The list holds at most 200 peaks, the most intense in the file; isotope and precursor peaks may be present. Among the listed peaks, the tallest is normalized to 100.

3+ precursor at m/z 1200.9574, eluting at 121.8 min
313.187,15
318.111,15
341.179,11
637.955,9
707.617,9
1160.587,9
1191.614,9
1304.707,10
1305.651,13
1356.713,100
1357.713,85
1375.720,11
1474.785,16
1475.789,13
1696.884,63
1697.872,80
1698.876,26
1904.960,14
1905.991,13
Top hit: VLTAGESHGPELIAVMEGLPSGVPVSSEAIQADLAR
Estimated confidence: low, 60%
Assigned peaks: [(313.19, "internal AIQ"), (318.11, "internal MEG"), (341.18, "internal PSGV"), (1160.59, "y11"), (1191.61, "b12"), (1356.71, "y13"), (1357.71, "y13 M+1"), (1375.72, "b14"), (1474.79, "b15"), (1475.79, "b15 M+1"), (1696.88, "y17"), (1904.96, "b19")]

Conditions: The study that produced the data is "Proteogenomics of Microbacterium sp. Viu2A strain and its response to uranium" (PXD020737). Biological source: Microbacterium sp. Sample details: strain: Viu2A. The proteins had been digested by trypsin. Measured on Q Exactive HF.